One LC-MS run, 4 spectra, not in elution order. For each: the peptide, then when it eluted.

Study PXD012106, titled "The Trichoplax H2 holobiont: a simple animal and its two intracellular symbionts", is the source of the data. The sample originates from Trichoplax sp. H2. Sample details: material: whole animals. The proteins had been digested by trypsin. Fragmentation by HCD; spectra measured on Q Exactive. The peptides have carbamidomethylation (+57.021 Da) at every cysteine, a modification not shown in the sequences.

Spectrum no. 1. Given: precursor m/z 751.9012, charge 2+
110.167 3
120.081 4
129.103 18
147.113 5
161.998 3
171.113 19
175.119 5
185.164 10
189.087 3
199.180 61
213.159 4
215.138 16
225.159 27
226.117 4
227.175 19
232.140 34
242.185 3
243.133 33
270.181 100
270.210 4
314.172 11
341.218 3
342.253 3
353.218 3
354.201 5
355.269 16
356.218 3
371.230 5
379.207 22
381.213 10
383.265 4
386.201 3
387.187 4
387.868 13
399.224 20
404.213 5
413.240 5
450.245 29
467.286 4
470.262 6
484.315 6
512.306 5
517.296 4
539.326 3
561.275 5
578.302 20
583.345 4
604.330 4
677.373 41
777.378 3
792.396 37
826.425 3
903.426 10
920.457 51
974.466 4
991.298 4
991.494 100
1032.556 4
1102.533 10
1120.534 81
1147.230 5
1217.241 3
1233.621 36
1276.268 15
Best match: LGVLEAQDVQAFGR 99%
Ions assigned:
  175.12 y1
  232.14 y2
  379.21 y3
  450.25 y4
  578.30 y5
  677.37 y6
  792.40 y7
  920.46 y8
  991.49 y9
  1120.53 y10
  1233.62 y11
  171.11 b2
  270.18 b3
  383.27 b4
  512.31 b5
  583.35 b6
  826.43 b8
  561.28 y5-NH3
  903.43 y8-NH3
  974.47 y9-NH3
  1102.53 y10-H2O
  242.19 a3
  355.27 a4
  484.32 a5
  185.16 internal-VL-CO
  213.16 internal-VL
  215.14 internal-LE-CO
  243.13 internal-LE
  314.17 internal-LEA
  399.22 internal-GVLE
  413.24 internal-VLEA
  120.08 imm. F
tR = 356.4 min

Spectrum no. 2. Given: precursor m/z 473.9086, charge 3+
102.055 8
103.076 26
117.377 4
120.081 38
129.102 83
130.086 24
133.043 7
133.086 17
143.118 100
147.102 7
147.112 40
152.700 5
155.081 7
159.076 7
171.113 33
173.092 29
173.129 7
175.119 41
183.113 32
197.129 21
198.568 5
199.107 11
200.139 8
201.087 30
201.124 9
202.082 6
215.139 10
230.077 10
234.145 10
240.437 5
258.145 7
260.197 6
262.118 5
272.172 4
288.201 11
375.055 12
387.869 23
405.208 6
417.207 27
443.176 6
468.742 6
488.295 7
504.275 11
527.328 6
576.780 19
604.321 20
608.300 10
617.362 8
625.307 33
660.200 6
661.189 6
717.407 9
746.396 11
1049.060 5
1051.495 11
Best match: AVPTDEAKNFAEK 99%
Ions assigned:
  147.11 y1
  608.30 y5
  468.74 y8(2+)
  1051.50 y9
  576.78 y10(2+)
  625.31 y11(2+)
  417.21 y11(3+)
  171.11 b2
  129.10 y1-H2O
  130.09 y1-NH3
  258.15 y2-H2O
  143.12 a2
  443.18 internal-PTDE
  102.06 imm. E
  120.08 imm. F
tR = 315.5 min

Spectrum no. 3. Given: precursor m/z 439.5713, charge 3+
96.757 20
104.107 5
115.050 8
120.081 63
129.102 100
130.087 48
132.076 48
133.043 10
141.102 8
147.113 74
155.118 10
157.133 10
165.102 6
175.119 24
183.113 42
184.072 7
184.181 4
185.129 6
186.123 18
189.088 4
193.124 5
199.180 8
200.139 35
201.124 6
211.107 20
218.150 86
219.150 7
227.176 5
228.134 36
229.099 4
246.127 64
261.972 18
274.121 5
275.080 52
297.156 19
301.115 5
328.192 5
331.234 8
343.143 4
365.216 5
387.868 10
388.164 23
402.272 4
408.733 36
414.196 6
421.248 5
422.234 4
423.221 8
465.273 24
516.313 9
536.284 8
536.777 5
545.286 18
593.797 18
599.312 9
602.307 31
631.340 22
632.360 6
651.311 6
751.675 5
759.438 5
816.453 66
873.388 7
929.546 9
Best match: INCIGKDNAIAK 99%
Ions assigned:
  147.11 y1
  218.15 y2
  331.23 y3
  402.27 y4
  516.31 y5
  631.34 y6
  759.44 y7
  816.45 y8
  408.73 y8(2+)
  929.55 y9
  465.27 y9(2+)
  545.29 y10(2+)
  602.31 y11(2+)
  228.13 b2
  388.16 b3
  129.10 y1-H2O
  130.09 y1-NH3
  201.12 y2-NH3
  193.12 y4-NH3(2+)
  536.28 y10-H2O(2+)
  536.78 y10-NH3(2+)
  593.80 y11-NH3(2+)
  211.11 b2-NH3
  200.14 a2
  157.13 internal-AI-CO
  185.13 internal-AI
  186.12 internal-GK
  246.13 internal-CI-CO
  274.12 internal-CI
  275.08 internal-NC
  301.12 internal-DNA
  414.20 internal-DNAI
  133.04 imm. C(cam)
tR = 315.5 min

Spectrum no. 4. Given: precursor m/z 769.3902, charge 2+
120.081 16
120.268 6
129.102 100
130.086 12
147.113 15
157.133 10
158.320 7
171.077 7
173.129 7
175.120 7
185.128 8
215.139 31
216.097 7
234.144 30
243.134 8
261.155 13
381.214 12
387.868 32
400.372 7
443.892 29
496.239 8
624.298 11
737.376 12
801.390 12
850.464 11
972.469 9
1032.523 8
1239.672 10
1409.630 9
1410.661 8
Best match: KSEDDLLLQDFSK 99%
Ions assigned:
  147.11 y1
  234.14 y2
  381.21 y3
  496.24 y4
  624.30 y5
  737.38 y6
  850.46 y7
  801.39 b7
  129.10 y1-H2O
  130.09 y1-NH3
  120.08 imm. F
tR = 374.2 min